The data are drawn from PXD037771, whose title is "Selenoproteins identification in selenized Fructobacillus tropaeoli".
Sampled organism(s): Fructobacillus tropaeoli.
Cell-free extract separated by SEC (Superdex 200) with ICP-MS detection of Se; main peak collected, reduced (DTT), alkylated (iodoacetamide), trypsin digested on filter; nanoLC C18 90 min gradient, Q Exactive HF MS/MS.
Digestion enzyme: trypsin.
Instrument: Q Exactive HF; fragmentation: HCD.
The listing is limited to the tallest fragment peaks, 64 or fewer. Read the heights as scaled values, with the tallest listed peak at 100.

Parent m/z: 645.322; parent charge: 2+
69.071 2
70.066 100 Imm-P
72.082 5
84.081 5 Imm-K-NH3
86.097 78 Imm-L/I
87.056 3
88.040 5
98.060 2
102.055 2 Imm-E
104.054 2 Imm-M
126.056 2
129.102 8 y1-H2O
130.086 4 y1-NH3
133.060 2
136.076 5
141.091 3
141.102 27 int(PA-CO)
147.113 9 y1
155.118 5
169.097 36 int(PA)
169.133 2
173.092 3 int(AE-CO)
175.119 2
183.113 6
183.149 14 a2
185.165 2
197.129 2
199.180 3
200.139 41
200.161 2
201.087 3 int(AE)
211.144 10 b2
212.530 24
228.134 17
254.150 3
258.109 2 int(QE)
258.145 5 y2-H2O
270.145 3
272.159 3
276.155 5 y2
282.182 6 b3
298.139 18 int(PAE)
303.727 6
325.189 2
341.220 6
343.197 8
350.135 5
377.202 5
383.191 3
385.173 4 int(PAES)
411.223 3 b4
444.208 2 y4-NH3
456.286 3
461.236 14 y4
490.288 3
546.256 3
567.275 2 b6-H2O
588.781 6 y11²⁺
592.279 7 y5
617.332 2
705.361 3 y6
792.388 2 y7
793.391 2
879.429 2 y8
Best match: IPAESSLMGQEK - very high, 99%
Formula: C54H92N14O20S
Monoisotopic mass: 1288.6333 Da
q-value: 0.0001
Organism: Fructobacillus tropaeoli
Observed mass: 1288.629 Da